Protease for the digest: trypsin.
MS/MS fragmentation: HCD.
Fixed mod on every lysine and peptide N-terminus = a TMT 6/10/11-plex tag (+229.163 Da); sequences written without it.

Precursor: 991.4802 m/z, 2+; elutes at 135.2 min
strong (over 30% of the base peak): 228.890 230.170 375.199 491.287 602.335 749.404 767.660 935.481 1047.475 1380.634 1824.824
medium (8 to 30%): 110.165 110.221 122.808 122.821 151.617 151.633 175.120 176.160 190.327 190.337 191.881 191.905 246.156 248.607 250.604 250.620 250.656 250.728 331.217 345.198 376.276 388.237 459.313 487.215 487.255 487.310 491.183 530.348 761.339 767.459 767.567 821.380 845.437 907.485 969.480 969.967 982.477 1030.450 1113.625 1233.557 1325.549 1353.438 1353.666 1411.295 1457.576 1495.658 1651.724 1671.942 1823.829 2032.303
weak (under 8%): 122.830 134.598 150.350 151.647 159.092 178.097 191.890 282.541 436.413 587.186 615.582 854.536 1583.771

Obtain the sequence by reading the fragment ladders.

The precursor appears at m/z 991.4802 with charge 2+; its neutral mass is 1980.946 Da.

y ions, from the C-terminus, starting at water plus a proton (19.018):
y1 175.120: +156.102 = R
y2 246.156: +71.036 = A
y3 375.199: +129.043 = E
y(n) 821.380: +446.181 = an open gap
y(n) 1047.475: +226.095 = a gap consistent with E + P
y(n) 1233.557: +186.082 = W
y(n) 1380.634: +147.077 = F
y(n) 1495.658: +115.024 = D
Delta (MH+ - last y): 486.30 = a gap consistent with A + W, or R + T, after taking off the terminal +229.16

b series, read from the N-terminus, beginning at a proton (1.007):
b1 331.217: +330.210 = T with the terminal +229.16
b2 388.237: +57.020 = G
b3 487.310: +99.073 = V
b4 602.335: +115.025 = D
b5 749.404: +147.069 = F
b6 935.481: +186.077 = W

The steps fix TGVDFW{226.095}{446.181}EAR, where a mass stands for residues that they leave open.

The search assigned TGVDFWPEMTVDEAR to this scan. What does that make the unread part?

226.095 Da is PE, whose residues add up to 226.095.
446.181 Da is MTVD, whose residues add up to 446.184.
Peptide mass: 1980.945 Da (calculated).

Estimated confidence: almost certain
Annotated peaks:
- y1 +R, 175.120
- y2 +A, 246.156
- y3 +E, 375.199
- y7, 821.380
- y9 +PE, 1047.475
- y10 +W, 1233.557
- y11 +F, 1380.634
- y12 +D, 1495.658
- y14 +GV, 1651.724
- b1 +T, 331.217
- b2 +G, 388.237
- b3 +V, 487.310
- b4 +D, 602.335
- b5 +F, 749.404
- b6 +W, 935.481
- y9-NH3, 1030.450
- a3, 459.313
- a6, 907.485
- precursor-H2O^2, 982.477
- imm W, 159.092
- tag ion, 230.170